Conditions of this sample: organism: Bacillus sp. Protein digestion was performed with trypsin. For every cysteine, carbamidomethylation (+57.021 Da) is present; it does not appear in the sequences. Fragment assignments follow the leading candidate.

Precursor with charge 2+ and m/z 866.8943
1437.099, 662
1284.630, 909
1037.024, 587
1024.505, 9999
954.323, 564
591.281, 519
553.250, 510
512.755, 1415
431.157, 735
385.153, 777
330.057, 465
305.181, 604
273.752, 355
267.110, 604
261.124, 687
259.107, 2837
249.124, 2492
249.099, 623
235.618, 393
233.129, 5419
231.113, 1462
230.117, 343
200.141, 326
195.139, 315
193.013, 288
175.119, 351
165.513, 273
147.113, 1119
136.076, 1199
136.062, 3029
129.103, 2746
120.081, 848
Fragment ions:
1024.51: y9
233.13: int PY-CO
259.11: b2-H2O
129.10: y1-H2O
249.12: a2
512.76: y9²⁺
136.08: immonium Y
147.11: y1
1284.63: y11
120.08: immonium F
431.16: b4-H2O
261.12: int PY
249.10: int HE-H2O
305.18: y3
267.11: int HE
200.14: y2-H2O
Possible identities:
1) EFGDPYPDQLHESAK	high
Modifications: none | Matched intensity: 75% | Bond coverage: 4 of 14 | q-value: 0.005